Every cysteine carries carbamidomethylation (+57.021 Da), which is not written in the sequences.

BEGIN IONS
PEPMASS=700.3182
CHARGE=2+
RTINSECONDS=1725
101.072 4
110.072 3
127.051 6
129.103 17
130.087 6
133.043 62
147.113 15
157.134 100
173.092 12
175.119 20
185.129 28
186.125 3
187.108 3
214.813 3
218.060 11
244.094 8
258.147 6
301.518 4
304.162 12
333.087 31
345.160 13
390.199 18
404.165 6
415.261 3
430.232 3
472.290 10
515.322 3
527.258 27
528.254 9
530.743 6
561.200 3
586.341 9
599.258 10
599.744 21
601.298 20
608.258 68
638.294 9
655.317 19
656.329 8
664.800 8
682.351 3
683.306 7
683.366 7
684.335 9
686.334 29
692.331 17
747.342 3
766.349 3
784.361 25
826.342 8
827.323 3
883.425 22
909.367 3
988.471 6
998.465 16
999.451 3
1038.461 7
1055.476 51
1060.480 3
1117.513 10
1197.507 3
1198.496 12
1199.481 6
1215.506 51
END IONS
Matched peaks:
m/z 147.113: y1 +K
m/z 390.199: y3 +NE
m/z 527.258: y4 +H
m/z 655.317: y5 +Q
m/z 784.361: y6 +E
m/z 883.425: y7 +V
m/z 998.465: y8 +D
m/z 1055.476: y9 +G
m/z 1215.506: y10 +C
m/z 608.258: y10++
m/z 664.800: y11++ +I
m/z 185.129: b2 +AI
m/z 345.160: b3 +C
m/z 129.103: y1-H2O
m/z 130.087: y1-NH3
m/z 258.147: y2-H2O
m/z 638.294: y5-NH3
m/z 766.349: y6-H2O
m/z 1197.507: y10-H2O
m/z 599.258: y10-H2O++
m/z 599.744: y10-NH3++
m/z 157.134: a2
m/z 218.060: internal-CG
m/z 244.094: internal-NE
m/z 333.087: internal-CGD
m/z 101.072: immonium Q
m/z 110.072: immonium H
m/z 133.043: immonium C(cam)
Sequence: AICGDVEQHNEK
ID confidence: 99%
Modifications: only the fixed ones
Bond coverage: 10 of 11
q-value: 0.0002
Protein match: Cytokine receptor-like factor 3 (CRLF3, A0A8V1ADY2)
Cleavage: one end was not made by the enzyme
Residues the ladder does not order: N10-E11

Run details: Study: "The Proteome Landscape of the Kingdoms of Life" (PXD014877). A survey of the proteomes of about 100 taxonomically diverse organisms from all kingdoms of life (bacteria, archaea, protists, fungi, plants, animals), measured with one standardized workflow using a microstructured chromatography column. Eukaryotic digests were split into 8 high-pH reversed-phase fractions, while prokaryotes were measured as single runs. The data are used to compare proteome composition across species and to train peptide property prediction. Proteins were cut into peptides with trypsin. Spectra from Q Exactive, fragmentation method HCD.